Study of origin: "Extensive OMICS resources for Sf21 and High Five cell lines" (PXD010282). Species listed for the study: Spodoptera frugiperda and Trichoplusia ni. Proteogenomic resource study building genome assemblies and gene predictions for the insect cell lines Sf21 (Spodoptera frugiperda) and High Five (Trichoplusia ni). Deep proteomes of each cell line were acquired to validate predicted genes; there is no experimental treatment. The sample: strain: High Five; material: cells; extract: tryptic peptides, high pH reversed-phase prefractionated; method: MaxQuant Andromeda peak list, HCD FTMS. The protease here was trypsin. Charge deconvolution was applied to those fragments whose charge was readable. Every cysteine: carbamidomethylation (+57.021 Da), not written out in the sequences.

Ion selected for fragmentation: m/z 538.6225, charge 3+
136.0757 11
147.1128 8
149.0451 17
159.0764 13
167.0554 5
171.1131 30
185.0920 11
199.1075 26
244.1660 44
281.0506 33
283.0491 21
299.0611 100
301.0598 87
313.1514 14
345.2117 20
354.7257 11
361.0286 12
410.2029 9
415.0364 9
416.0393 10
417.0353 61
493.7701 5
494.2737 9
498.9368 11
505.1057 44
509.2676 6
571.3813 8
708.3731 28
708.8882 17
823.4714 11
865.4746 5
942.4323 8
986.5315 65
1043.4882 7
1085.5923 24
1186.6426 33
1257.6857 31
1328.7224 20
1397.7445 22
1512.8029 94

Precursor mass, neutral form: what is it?
Applying (m/z − 1.00728) × 3 yields 1612.846 Da.

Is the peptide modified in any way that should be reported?
The answer is no.

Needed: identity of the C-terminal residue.
Lysine (K).

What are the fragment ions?
* 136.0757 = immonium Y
* 147.1128 = y1
* 159.0764 = int(SA)
* 171.1131 = a2
* 185.0920 = int(PS)
* 199.1075 = b2
* 244.1660 = y2
* 345.2117 = y3
* 354.7257 = y6 2+
* 410.2029 = b5-H2O
* 493.7701 = y8 2+
* 571.3813 = y5
* 708.3731 = y13 2+
* 823.4714 = y7
* 986.5315 = y8
* 1043.4882 = b10
* 1085.5923 = y9
* 1186.6426 = y10
* 1257.6857 = y11
* 1328.7224 = y12
* 1397.7445 = y13-H2O
* 1512.8029 = y14

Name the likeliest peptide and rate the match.
- TPSAATVYDHILTPK | almost certain

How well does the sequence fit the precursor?
The mass error is -0.2 ppm, as the calculated m/z is 538.6226.

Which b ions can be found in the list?
b2 and b10.

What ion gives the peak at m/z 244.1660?
Peak at m/z 244.1660, assigned y2: the last 2 residues (PK), charge 1+.